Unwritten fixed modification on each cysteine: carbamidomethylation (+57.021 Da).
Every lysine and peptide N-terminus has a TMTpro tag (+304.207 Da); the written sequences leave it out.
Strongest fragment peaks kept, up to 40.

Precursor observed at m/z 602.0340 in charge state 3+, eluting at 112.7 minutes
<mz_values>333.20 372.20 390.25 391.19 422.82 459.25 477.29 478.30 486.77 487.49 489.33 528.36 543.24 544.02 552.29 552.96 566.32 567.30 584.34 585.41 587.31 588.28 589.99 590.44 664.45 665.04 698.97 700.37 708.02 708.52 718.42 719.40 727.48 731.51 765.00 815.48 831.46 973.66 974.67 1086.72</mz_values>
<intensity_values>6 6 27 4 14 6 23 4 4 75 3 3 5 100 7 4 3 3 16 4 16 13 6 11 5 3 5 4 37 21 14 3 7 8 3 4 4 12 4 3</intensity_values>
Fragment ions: 333.20 is y3 | 372.20 is y4-H2O | 390.25 is y4 | 391.19 is y4 13C | 422.82 is b5²⁺ | 459.25 is y5-H2O | 477.29 is y5 | 478.30 is y5 13C | 487.49 is b6²⁺ | 489.33 is a2 | 528.36 is y10-H2O²⁺ | 544.02 is b7²⁺ | 587.31 is y6-H2O | 590.44 is a3 | 664.45 is b9²⁺ | 698.97 is b10-H2O²⁺ | 700.37 is y7-H2O | 708.02 is b10²⁺ | 718.42 is y7 | 719.40 is y7 13C | 727.48 is b11-H2O²⁺ | 731.51 is b4 | 765.00 is b12²⁺ | 815.48 is b13²⁺ | 831.46 is y8 | 973.66 is b6 | 974.67 is b6 13C | 1086.72 is b7
Peptide call: VLTLLELLQSGGTR [very likely, 90%]
PTMs: only the fixed ones
Formula: C74[13C]7H143N19[15N]2O24
Error: +0.6 ppm
Intensity explained: 82%
Bonds covered: 9 of 13
Protein: Transcriptional regulator, DeoR family (KY5_6161, A0A291QHI3)
Protein positions: 8-21
Neutral mass: 1803.080 Da

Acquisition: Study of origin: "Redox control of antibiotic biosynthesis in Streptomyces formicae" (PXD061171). The sample was taken from Streptomyces formicae. Recorded for this sample: material: whole-cell biomass; medium: SFM agar; time: 5 days growth. Protease used: trypsin. Spectra were acquired by CID fragmentation; the instrument was Orbitrap Eclipse. Fragment m/z values are accurate only to about 0.5.